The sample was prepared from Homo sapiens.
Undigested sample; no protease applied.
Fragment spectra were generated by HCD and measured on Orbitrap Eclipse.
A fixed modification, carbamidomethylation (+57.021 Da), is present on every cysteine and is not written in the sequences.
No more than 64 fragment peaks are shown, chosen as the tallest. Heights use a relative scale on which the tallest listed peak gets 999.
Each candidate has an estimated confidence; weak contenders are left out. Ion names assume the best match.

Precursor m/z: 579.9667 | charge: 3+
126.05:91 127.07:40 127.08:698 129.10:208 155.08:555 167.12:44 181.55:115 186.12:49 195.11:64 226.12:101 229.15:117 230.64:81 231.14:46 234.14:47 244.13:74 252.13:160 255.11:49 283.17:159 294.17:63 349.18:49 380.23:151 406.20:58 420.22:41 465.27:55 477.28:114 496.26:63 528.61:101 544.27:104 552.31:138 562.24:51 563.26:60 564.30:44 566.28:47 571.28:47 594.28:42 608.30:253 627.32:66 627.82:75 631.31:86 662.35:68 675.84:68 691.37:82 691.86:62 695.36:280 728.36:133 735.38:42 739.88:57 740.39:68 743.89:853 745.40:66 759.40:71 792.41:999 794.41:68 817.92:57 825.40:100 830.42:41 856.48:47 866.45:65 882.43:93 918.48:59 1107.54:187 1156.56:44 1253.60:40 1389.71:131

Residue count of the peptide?
Its length is 18 residues.

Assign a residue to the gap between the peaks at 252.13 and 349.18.
Taking the difference yields 97.05, in agreement with proline (P), residue mass 97.05.

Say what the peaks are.
y2 234.14, y6 631.31, y7 728.36, y8 825.40, y9 882.43, y11 1107.54, y15++ 743.89, y16++ 792.41, b2 155.08, b3 252.13, b4 349.18, b9 856.48, b15 1389.71, b15++ 695.36, y15-NH3++ 735.38, b9-NH3++ 420.22, a2 127.08, int PP-CO 167.12, int GK 186.12, int PP 195.11, int PQ 226.12, int DK 244.13, int PGK 283.17, int PPGK 380.23, int PPPGK 477.28

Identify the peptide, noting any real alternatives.
GPPPPGKPQGPPPQGDKS (confident, 99%)

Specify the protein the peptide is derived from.
Basic salivary proline-rich protein 2 (PRB2, P02812), residues 91 to 108; the same sequence is also encoded elsewhere (other genes: 1).

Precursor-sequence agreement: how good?
Error in ppm: -3.6 (calculated m/z 579.9688).

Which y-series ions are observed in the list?
y2, y6, y7, y8, y9, y11, y15 and y16.